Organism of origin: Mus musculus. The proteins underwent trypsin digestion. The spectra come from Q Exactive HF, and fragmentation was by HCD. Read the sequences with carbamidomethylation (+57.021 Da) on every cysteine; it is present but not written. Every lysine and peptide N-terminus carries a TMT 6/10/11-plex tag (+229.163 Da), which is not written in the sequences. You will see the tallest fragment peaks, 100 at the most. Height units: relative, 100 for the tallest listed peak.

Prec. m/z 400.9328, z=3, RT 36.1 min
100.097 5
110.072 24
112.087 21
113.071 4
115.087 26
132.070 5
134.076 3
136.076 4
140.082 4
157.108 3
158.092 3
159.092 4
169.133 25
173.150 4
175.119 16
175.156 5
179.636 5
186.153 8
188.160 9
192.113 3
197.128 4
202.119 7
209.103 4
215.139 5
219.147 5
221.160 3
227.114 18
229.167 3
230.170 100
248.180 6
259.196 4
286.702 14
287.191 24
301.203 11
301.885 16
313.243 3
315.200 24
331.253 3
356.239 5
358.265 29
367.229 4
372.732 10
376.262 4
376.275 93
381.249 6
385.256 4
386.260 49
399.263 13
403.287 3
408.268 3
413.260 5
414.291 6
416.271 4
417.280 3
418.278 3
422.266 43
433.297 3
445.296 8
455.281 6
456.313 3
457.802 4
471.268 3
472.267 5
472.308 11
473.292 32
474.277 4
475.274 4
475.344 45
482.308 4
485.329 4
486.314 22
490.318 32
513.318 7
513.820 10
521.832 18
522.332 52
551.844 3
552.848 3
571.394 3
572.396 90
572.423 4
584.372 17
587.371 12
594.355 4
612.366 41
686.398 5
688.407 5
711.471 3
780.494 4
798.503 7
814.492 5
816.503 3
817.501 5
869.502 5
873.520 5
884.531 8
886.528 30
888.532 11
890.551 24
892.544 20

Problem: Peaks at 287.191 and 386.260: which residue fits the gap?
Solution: The two peaks differ by 99.069; this matches valine (V), residue mass 99.068.

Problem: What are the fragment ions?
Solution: [(112.09, "R-NH3 immonium"), (230.17, "cleaved tag"), (259.20, "a1"), (286.70, "y3²⁺"), (287.19, "b1"), (315.20, "b4²⁺"), (356.24, "y4-NH3²⁺"), (358.27, "a2"), (376.28, "y1"), (386.26, "b2"), (399.26, "y5-H2O²⁺"), (408.27, "y5²⁺"), (413.26, "b6²⁺"), (445.30, "a3"), (455.28, "b3-H2O"), (457.80, "y6²⁺"), (473.29, "b3"), (475.34, "y2"), (572.40, "y3"), (612.37, "b4-NH3"), (711.47, "y4-NH3"), (798.50, "y5-NH3")]

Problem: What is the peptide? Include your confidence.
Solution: GVSRPVK (confident)

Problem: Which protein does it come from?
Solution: phosphopyruvate hydratase (Eno1, B0QZL1), residues 61 to 67.

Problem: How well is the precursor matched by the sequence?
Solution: The expected m/z is 400.9325, making the error +0.8 ppm.

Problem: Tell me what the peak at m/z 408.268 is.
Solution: The peak at m/z 408.268 comes from y5²⁺, that is, the last 5 residues (SRPVK), charge 2+.

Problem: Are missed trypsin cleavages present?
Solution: Missed cleavages: none.